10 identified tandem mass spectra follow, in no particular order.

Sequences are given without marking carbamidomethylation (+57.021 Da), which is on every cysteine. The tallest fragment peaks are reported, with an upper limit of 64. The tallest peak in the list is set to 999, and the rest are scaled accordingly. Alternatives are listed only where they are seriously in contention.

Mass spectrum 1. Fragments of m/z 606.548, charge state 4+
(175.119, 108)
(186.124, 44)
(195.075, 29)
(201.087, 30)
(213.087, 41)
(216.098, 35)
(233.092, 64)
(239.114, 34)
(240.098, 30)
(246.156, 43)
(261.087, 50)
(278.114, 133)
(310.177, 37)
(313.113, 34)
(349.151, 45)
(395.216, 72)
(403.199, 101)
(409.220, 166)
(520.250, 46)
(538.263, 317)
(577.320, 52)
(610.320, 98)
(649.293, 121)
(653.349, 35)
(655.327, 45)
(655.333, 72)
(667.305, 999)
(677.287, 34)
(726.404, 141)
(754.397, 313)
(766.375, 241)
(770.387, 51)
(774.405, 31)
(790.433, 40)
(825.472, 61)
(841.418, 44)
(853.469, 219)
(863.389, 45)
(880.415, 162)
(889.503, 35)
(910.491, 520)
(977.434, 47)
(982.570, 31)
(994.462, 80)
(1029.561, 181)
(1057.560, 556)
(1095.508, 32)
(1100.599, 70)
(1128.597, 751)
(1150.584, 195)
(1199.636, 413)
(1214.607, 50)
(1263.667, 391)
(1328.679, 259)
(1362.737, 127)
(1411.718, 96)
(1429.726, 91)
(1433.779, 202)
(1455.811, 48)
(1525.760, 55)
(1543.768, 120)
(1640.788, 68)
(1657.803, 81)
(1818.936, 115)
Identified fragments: 667.305 [y(5)]; 1128.597 [b(10)]; 1057.560 [b(9)]; 910.491 [b(8)]; 1199.636 [b(11)]; 538.263 [y(4)]; 754.397 [b(6)]; 1328.679 [b(12)]; 766.375 [y(6)]; 853.469 [b(7)]; 1029.561 [a(9)]; 409.220 [y(3)]; 880.415 [y(7)]; 726.404 [a(6)]; 649.293 [y(5)-H2O]; 1543.768 [b(14)]; 175.119 [y(1)]; 1411.718 [b(13)-H2O]; 1429.726 [b(13)]; 1657.803 [b(15)]; 994.462 [y(8)]; 655.333 [b(5)]; 395.216 [b(3)]; 1100.599 [a(10)]; 1640.788 [b(15)-NH3]; 825.472 [a(7)]; 1525.760 [b(14)-H2O]; 977.434 [y(8)-NH3]; 520.250 [y(4)-H2O]; 863.389 [y(7)-NH3]; 246.156 [y(2)]; 216.098 [int(TN)]; 239.114 [b(2)]; 1095.508 [y(9)]; 201.087 [int(AE)]
Peptide call: THRPYVVGFAAETNNVEEYAR (near certain)

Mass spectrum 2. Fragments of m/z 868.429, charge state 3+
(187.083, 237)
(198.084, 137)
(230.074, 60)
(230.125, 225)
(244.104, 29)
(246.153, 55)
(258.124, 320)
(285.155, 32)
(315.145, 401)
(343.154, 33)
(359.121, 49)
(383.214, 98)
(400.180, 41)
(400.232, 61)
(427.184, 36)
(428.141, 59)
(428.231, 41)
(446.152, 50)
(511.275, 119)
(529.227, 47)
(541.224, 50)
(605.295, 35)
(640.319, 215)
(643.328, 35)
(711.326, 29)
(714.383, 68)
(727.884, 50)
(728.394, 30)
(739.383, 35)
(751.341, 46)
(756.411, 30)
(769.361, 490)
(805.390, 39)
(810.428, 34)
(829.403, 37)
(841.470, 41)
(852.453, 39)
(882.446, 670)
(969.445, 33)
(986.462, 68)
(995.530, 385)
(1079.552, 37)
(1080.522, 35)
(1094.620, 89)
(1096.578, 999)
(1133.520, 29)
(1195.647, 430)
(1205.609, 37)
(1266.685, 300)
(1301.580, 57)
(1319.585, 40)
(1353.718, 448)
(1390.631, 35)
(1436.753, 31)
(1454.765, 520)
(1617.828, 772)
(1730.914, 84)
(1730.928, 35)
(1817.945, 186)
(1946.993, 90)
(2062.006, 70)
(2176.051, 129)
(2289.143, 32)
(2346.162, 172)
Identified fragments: 1096.578 [y(9)]; 1617.828 [y(14)]; 882.446 [y(7)]; 1454.765 [y(13)]; 769.361 [y(6)]; 1353.718 [y(12)]; 1195.647 [y(10)]; 315.145 [b(3)]; 995.530 [y(8)]; 258.124 [b(2)]; 1266.685 [y(11)]; 640.319 [y(5)]; 1817.945 [y(16)]; 2346.162 [y(21)]; 2176.051 [y(19)]; 511.275 [y(4)]; 383.214 [y(3)]; 1946.993 [y(17)]; 1730.914 [y(15)]; 2062.006 [y(18)]; 986.462 [b(9)]; 727.884 [y(13)^2]; 446.152 [int(NDES)]; 359.121 [int(NDE)]; 428.231 [b(4)]; 1319.585 [b(12)-H2O]; 1079.552 [y(9)-NH3]; 1390.631 [b(13)-H2O]; 285.155 [int(GLN)]; 2289.143 [y(20)]; 1436.753 [y(13)-H2O]
Peptide call: AWGLNDESIYTSAVTLLEEQHAR (near certain)

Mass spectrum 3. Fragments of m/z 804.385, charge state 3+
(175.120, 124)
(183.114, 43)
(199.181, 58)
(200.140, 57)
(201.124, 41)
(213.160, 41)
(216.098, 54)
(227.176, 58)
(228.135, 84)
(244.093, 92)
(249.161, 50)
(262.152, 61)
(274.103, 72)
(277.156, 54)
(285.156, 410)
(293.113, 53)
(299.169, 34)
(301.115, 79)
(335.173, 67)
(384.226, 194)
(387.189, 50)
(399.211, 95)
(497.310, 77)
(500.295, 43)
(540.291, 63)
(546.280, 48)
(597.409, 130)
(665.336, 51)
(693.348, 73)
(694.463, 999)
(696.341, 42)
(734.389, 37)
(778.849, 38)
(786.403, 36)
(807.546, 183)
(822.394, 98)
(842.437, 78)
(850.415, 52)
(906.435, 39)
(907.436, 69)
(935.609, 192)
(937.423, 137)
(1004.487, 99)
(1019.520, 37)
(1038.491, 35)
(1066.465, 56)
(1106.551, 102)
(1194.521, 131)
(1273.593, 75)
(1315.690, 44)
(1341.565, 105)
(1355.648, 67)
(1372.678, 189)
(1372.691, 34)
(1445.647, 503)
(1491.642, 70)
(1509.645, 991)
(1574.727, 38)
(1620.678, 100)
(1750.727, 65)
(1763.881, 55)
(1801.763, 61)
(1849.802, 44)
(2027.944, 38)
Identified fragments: 1509.645 [y(12)]; 1445.647 [y(12)-CH4SO]; 285.156 [b(3)]; 384.226 [b(4)]; 937.423 [y(7)]; 1194.521 [y(9)]; 175.120 [y(1)]; 1341.565 [y(10)]; 1620.678 [y(13)-H2O]; 822.394 [y(6)]; 399.211 [y(3)]; 497.310 [b(5)]; 693.348 [y(5)]; 1491.642 [y(12)-H2O]; 262.152 [y(2)]; 1801.763 [y(14)]; 1066.465 [y(8)]; 546.280 [y(4)]
Peptide call: GVQVIIYEPAM(ox)QEDEFFHSR (near certain)

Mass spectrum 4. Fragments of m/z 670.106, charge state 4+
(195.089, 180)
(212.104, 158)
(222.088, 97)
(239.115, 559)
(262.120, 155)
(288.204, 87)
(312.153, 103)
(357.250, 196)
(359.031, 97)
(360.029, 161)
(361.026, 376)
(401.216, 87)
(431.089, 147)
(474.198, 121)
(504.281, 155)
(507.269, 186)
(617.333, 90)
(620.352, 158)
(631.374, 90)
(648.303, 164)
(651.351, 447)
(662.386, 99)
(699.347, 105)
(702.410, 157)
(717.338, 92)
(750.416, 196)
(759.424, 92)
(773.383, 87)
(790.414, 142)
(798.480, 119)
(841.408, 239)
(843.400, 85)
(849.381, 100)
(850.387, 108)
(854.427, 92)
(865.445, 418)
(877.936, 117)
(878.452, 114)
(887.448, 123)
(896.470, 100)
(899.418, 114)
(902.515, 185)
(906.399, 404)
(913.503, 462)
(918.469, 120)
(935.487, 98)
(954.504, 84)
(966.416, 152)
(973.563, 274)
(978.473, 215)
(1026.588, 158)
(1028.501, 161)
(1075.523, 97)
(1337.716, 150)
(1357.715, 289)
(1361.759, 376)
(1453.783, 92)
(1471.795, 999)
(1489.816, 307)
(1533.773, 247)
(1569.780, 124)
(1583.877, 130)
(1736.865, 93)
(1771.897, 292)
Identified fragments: 1471.795 [y(14)-H2O]; 1361.759 [y(13)]; 1489.816 [y(14)]; 973.563 [y(9)]; 357.250 [y(3)]; 902.515 [y(8)]; 702.410 [y(6)]; 1075.523 [b(10)]; 631.374 [y(5)]; 773.383 [b(7)]
Peptide call: IGIESCLTSNIQTSTVASLAHHPLK (very likely)

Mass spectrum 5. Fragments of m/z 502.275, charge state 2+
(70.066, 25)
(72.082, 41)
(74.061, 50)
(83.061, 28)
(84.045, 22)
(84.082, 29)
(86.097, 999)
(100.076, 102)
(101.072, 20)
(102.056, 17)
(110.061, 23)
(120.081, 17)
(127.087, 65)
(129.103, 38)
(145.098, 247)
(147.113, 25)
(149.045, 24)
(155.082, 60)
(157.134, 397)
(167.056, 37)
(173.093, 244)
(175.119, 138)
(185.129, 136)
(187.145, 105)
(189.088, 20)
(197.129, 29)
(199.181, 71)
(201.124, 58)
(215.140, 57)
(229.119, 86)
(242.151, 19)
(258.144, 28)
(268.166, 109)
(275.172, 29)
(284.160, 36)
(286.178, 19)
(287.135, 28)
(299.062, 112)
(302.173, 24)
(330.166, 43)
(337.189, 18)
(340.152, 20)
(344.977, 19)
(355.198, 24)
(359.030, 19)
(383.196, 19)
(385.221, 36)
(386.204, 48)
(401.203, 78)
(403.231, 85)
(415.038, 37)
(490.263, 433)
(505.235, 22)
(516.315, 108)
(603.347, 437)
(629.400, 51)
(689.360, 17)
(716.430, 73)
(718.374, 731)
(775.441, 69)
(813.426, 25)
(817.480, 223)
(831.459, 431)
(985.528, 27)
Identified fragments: 86.097 [Imm-L/I]; 718.374 [y(6)]; 603.347 [y(5)]; 490.263 [y(4)]; 831.459 [y(7)]; 145.098 [a(2)]; 173.093 [b(2)]; 175.119 [y(1)]; 268.166 [b(3)-H2O]; 187.145 [int(TL-CO)]; 229.119 [int(LD)]; 403.231 [y(3)]; 401.203 [b(4)]; 155.082 [b(2)-H2O]; 201.124 [int(IS)]; 215.140 [int(TL)]; 74.061 [Imm-T]; 386.204 [y(3)-NH3]; 330.166 [int(TLD)]; 72.082 [Imm-V]; 385.221 [y(3)-H2O]; 197.129 [int(TL-H2O)]; 287.135 [y(2)-NH3]; 84.045 [Imm-E-H2O]; 383.196 [b(4)-H2O]; 286.178 [b(3)]; 102.056 [Imm-E]
Peptide call: ATLDISVER (near certain)

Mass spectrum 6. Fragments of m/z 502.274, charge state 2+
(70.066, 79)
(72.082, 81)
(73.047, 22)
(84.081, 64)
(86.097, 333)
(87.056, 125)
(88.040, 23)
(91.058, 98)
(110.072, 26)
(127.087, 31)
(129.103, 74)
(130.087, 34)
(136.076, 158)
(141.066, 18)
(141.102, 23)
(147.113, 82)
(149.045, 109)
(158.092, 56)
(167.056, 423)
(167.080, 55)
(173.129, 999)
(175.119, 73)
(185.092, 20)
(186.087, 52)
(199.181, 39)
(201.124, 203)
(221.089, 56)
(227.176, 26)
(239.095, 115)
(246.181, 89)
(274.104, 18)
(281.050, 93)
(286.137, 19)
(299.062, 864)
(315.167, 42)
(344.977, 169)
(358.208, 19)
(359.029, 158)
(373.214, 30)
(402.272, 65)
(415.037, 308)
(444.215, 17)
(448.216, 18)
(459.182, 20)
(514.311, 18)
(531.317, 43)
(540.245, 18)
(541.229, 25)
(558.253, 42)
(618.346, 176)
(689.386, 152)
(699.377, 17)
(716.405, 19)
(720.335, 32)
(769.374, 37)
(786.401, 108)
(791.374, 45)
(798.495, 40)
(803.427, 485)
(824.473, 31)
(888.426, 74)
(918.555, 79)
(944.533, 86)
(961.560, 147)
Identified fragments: 173.129 [a(2)]; 803.427 [y(8)]; 86.097 [Imm-L/I]; 201.124 [b(2)]; 618.346 [y(6)]; 689.386 [y(7)]; 87.056 [Imm-N]; 786.401 [y(8)-NH3]; 246.181 [y(2)]; 147.113 [y(1)]; 72.082 [Imm-V]; 129.103 [y(1)-H2O]; 402.272 [y(4)]; 84.081 [Imm-K-NH3]; 158.092 [int(NA-CO)]; 186.087 [int(NA)]; 531.317 [y(5)]; 315.167 [b(3)]; 130.087 [y(1)-NH3]; 274.104 [int(SEG)]
Peptide call: SLNASEGVVK (near certain)

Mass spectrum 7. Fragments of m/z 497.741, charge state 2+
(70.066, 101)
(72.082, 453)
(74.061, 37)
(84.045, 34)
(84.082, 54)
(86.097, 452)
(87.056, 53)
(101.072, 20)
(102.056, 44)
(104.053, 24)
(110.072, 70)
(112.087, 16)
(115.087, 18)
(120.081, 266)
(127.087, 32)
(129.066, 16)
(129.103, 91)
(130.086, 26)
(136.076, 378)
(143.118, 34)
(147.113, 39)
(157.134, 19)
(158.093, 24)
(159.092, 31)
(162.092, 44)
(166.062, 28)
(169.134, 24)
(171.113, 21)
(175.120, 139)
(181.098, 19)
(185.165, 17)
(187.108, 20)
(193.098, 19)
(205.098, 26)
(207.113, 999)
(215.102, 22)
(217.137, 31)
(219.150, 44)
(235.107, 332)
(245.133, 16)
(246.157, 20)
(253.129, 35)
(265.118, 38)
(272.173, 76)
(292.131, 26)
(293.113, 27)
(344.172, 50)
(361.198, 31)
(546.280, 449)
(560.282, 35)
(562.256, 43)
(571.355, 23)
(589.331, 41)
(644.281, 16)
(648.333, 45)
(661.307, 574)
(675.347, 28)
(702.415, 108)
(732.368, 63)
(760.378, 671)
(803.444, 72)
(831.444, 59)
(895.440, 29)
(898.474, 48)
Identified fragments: 207.113 [a(2)]; 760.378 [y(6)]; 661.307 [y(5)]; 72.082 [Imm-V]; 546.280 [y(4)]; 235.107 [b(2)]; 120.081 [Imm-F]; 175.120 [y(1)]; 344.172 [y(2)-NH3]; 84.045 [Imm-Q-NH3]; 159.092 [Imm-W]; 361.198 [y(2)]; 158.093 [y(1)-NH3]; 215.102 [int(VD)]; 101.072 [Imm-Q]; 187.108 [int(VD-CO)]; 644.281 [y(5)-NH3]; 112.087 [Imm-R-NH3]
Peptide call: SFVDGQWR (near certain)

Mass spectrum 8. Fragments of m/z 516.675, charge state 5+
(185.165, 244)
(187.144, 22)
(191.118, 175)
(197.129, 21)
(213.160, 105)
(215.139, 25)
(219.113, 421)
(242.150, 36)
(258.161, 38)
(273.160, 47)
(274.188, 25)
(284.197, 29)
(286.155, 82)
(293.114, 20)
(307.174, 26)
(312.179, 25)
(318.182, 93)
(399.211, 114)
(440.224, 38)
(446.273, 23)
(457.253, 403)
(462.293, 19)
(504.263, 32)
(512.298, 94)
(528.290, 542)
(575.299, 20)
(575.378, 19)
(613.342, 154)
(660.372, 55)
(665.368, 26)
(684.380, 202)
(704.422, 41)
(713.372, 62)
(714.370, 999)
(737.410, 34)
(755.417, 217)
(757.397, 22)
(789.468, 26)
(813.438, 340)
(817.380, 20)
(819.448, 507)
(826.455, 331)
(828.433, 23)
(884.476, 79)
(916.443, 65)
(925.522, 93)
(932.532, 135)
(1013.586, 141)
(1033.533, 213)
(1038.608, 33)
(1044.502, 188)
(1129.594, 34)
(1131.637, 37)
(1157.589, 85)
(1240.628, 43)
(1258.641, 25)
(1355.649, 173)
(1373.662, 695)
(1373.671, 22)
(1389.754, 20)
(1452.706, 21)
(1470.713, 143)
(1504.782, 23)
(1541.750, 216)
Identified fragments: 1373.662 [b(11)]; 826.455 [y(8)]; 755.417 [y(7)]; 1541.750 [b(13)]; 684.380 [y(6)]; 1044.502 [b(8)]; 1355.649 [b(11)-H2O]; 613.342 [y(5)]; 1470.713 [b(12)]; 399.211 [y(3)]; 512.298 [y(4)]; 925.522 [y(9)]; 1157.589 [b(9)]; 916.443 [b(7)]; 1240.628 [b(10)-H2O]; 242.150 [int(VAA)]; 1129.594 [a(9)]; 737.410 [y(7)-H2O]; 1038.608 [y(10)]; 284.197 [int(AIV)]; 307.174 [y(5)^2]; 312.179 [y(2)]; 1258.641 [b(10)]; 1452.706 [b(12)-H2O]; 817.380 [b(6)]; 293.114 [b(2)]
Peptide call: YELHHHVQITDPAIVAAATLSHR (near certain)

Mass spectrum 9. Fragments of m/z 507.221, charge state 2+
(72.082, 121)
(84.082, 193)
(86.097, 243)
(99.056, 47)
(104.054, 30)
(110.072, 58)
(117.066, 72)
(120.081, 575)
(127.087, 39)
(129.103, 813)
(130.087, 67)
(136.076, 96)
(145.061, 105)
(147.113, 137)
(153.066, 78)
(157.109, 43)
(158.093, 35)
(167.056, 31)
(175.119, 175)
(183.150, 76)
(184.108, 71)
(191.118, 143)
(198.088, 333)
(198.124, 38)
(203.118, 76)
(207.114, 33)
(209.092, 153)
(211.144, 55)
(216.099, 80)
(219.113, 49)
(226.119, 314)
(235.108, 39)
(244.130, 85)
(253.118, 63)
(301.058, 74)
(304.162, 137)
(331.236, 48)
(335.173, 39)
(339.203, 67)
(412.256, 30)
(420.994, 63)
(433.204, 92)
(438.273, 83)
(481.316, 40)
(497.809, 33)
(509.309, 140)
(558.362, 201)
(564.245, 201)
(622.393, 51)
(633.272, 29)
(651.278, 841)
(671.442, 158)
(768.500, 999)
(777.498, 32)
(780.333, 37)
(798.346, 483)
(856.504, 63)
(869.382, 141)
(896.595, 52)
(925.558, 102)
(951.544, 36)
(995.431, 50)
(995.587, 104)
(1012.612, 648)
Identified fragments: 651.278 [y(5)]; 120.081 [Imm-F]; 798.346 [y(6)]; 198.088 [b(3)-H2O]; 564.245 [y(4)]; 175.119 [y(1)]; 869.382 [y(7)]; 304.162 [y(2)]; 145.061 [b(2)]; 433.204 [y(3)]; 216.099 [b(3)]; 117.066 [a(2)]; 157.109 [y(1)-H2O]; 780.333 [y(6)-H2O]; 158.093 [y(1)-NH3]; 104.054 [Imm-M]; 633.272 [y(5)-H2O]
Peptide call: GSAFSMEER (near certain)

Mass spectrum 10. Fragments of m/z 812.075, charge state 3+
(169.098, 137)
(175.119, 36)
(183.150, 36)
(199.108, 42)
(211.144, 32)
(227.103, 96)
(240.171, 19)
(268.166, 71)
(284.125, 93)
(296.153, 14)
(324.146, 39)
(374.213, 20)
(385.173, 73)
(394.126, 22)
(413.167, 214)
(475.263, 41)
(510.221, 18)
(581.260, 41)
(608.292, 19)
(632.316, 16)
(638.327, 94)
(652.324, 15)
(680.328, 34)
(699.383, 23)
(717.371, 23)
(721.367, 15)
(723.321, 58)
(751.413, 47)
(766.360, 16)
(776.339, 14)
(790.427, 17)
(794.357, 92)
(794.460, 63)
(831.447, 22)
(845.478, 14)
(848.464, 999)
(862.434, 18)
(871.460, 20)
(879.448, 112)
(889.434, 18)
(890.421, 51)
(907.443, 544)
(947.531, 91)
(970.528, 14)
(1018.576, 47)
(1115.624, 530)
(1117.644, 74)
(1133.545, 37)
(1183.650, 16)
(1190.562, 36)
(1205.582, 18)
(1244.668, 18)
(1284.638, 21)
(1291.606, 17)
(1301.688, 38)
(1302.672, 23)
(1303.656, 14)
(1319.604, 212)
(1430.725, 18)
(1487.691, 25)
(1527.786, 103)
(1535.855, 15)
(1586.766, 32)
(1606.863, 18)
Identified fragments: 848.464 [y(8)]; 907.443 [b(8)]; 1115.624 [y(11)]; 413.167 [int(PEGE)]; 1319.604 [b(12)]; 169.098 [int(PA)]; 879.448 [a(8)]; 1527.786 [y(15)]; 227.103 [int(PE)]; 638.327 [y(6)]; 284.125 [int(PEG)]; 794.357 [b(7)]; 947.531 [y(9)]; 268.166 [int(PAV)]; 723.321 [b(6)]; 890.421 [b(8)-NH3]; 751.413 [y(7)]; 1018.576 [y(10)]; 199.108 [int(PE-CO)]; 475.263 [y(5)]; 581.260 [int(PEGEPA)]; 324.146 [b(2)]; 1301.688 [y(13)]; 1133.545 [b(10)]; 1190.562 [b(11)]; 183.150 [int(LP-CO)]; 175.119 [y(1)]; 211.144 [int(LP)]; 1586.766 [b(15)]; 1487.691 [b(14)]; 831.447 [y(8)-NH3]; 374.213 [y(4)]; 608.292 [b(5)]; 1244.668 [y(12)]; 889.434 [b(8)-H2O]; 1430.725 [y(14)]; 510.221 [int(PEGEP)]; 1291.606 [a(12)]; 766.360 [a(7)]; 776.339 [b(7)-H2O]; 296.153 [a(2)]
Peptide call: HWGLNDALPEGEPAVPLYTAGAR (near certain)

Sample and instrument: Organism: Enterobacter cloacae. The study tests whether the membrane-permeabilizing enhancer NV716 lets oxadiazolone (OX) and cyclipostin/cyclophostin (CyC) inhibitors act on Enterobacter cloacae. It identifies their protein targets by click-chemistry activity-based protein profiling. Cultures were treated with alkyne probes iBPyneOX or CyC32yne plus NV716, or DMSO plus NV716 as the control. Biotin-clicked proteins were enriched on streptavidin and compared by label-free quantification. Digestion protease: trypsin. The data come from Q Exactive Plus. Note that fragments of known charge are reported as if singly charged.